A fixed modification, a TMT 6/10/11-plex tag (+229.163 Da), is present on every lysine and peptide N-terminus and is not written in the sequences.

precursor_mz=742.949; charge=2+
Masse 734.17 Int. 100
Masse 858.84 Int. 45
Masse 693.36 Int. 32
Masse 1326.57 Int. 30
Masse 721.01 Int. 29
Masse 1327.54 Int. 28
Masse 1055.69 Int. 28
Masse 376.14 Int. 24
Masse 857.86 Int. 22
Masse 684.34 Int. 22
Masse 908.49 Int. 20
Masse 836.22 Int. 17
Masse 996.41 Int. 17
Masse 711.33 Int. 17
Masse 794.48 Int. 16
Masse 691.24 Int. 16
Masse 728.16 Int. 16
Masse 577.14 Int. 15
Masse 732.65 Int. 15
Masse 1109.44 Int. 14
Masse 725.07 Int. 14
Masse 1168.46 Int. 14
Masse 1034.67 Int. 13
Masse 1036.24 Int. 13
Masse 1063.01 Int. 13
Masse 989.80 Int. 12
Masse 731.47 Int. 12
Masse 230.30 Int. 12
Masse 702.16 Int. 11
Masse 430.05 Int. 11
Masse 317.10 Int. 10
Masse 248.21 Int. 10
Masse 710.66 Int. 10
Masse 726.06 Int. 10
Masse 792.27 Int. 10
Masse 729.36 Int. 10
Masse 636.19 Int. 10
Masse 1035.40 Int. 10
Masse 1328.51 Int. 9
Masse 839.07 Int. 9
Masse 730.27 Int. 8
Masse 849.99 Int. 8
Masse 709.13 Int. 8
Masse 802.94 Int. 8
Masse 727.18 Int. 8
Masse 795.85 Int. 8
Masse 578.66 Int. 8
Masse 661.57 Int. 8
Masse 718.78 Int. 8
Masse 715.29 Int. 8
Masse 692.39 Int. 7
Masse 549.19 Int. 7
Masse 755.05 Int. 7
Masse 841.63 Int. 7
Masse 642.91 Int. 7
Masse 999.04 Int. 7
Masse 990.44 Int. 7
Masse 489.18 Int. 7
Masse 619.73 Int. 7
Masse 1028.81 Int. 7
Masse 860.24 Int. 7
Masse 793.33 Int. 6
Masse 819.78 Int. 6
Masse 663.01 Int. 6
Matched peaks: 376.14 (y1 +K); 489.18 (y2 +L); 636.19 (y3 +F); 693.36 (y4 +G); 794.48 (y5 +T); 908.49 (y6 +N); 1055.69 (y7 +F); 1168.46 (y8 +L); 317.10 (b1 +S); 430.05 (b2 +L); 577.14 (b3 +F); 691.24 (b4 +N); 792.27 (b5 +T); 996.41 (b7 +GF); 1109.44 (b8 +L); 549.19 (a3); 734.17 (prec-H2O++); 692.39 (b4 13C); 793.33 (b5 13C)
Ranking:
1. SLFNTGFLK - 99%
PTMs: only the fixed ones; Molecular formula: C65[13C]8H115N13[15N]2O17; Bond coverage: 8 of 8; Species: Homo sapiens; Observed mass: 1483.883 Da; Peptide ends: one end was not made by the enzyme; Residues whose order the peaks leave open: none

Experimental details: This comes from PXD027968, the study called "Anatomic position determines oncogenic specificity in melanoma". This one is from Homo sapiens. Recorded for this sample: strain: WM3918; material: melanoma cells; genotype: CRKL overexpression; extract: anti-V5 immunoprecipitation; multiplexed groups: V5-tagged CRKL bait (6 replicates) and untagged CRKL control (5 replicates). Proteolysis was carried out with trypsin. Data were collected with CID fragmentation on Orbitrap Fusion Lumos. The fragment scans are low resolution (about ±0.5 m/z).